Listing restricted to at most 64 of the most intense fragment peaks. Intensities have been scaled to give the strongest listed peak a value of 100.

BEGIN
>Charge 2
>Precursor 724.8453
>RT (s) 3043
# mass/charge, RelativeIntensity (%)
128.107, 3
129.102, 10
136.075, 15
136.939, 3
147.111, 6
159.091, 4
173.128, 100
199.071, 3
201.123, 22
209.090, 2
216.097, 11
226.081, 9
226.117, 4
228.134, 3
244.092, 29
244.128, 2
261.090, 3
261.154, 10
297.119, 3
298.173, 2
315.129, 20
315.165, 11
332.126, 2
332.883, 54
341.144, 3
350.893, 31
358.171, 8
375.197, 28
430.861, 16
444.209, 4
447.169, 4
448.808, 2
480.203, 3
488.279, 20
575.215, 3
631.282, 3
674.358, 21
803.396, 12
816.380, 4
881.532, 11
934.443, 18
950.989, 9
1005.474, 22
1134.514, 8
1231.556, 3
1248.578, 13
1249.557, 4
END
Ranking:
1. SINEAMEWLNNK 0.99
PTMs: none | Formula: C62H97N17O21S | Calculated mass: 1447.6766 Da | Error: -0.4 ppm | Matched intensity: 70% | Bond coverage: 10 of 11 | Neutral mass: 1447.676 Da | Residues the ladder does not order: S1-I2
Explained peaks:
y1: 147.111
y2: 261.154
y3: 375.197
y4: 488.279
y5: 674.358
y6: 803.396
y7: 934.443
y8: 1005.474
y9: 1134.514
y10: 1248.578
b2: 201.123
b3: 315.165
b4: 444.209
y1-H2O: 129.102
y2-NH3: 244.128
y3-NH3: 358.171
y10-NH3: 1231.556
a2: 173.128
NE-CO internal: 216.097
NE-H2O internal: 226.081
IN internal: 228.134
NE internal: 244.092
ME internal: 261.090
NEA-H2O internal: 297.119
NEA internal: 315.129
EAM internal: 332.126
MEW internal: 447.169
imm. W: 159.091

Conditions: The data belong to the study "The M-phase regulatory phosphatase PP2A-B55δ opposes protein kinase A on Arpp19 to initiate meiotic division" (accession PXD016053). Biological source: Xenopus laevis. The digest was prepared with trypsin. What were the spectra measured on? Q Exactive Plus.